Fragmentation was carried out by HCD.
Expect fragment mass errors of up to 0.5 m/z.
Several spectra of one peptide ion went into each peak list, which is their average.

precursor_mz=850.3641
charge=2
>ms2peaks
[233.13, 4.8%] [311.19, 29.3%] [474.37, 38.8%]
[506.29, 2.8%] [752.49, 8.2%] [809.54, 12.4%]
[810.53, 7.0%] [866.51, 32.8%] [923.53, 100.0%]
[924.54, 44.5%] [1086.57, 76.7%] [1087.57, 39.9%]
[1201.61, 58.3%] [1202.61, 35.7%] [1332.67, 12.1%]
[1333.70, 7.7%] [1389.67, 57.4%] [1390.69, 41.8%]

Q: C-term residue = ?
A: Arginine [R].

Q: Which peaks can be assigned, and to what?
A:
* 474.37 = y3 +IWR
* 752.49 = y5 +YD
* 809.54 = y6 +G
* 866.51 = y7 +G
* 923.53 = y8 +G
* 1086.57 = y9 +Y
* 1201.61 = y10 +D
* 1332.67 = y11 +M
* 1389.67 = y12 +G
* 311.19 = b2 +FY
* 810.53 = y6 M+1
* 924.54 = y8 M+1
* 1087.57 = y9 M+1
* 1202.61 = y10 M+1
* 1333.70 = y11 M+1
* 1390.69 = y12 M+1

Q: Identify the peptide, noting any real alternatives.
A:
  FYGMDYGGGYDIWR	very strong

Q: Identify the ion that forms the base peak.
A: m/z 923.53 represents y8, namely the last 8 residues (GGGYDIWR), charge 1+.

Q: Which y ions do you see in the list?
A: y3, y5, y6, y7, y8, y9, y10, y11 and y12.

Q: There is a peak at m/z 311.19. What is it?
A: At m/z 311.19 the ion is b2, which denotes the first 2 residues (FY), charge 1+.

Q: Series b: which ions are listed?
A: b2.